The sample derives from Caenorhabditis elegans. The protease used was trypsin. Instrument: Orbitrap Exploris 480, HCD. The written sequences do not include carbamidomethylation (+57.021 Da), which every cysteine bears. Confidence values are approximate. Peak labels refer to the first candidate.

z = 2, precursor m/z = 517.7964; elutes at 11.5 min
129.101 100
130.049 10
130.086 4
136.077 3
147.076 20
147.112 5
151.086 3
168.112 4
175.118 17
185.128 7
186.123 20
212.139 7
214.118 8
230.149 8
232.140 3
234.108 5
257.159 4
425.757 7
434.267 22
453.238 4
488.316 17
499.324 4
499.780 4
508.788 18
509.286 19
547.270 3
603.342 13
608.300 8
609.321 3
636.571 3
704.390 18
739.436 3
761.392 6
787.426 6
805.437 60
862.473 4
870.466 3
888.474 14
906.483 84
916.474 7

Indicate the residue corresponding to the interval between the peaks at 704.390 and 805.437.
The interval measures 101.047 and matches threonine (T), residue mass 101.048.

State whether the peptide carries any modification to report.
No, nothing to report.

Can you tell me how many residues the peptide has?
It has 9 residues.

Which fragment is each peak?
m/z 175.118: y1 +R
m/z 488.316: y4 +TIV
m/z 603.342: y5 +D
m/z 704.390: y6 +T
m/z 805.437: y7 +T
m/z 906.483: y8 +T
m/z 230.149: b2 +KT
m/z 547.270: b5 +TTD
m/z 761.392: b7 +TI
m/z 257.159: y2-NH3
m/z 787.426: y7-H2O
m/z 888.474: y8-H2O
m/z 212.139: b2-H2O
m/z 508.788: prec-H2O++
m/z 509.286: prec-H2O++ isotope

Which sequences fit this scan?
KTTTDTIVR 99%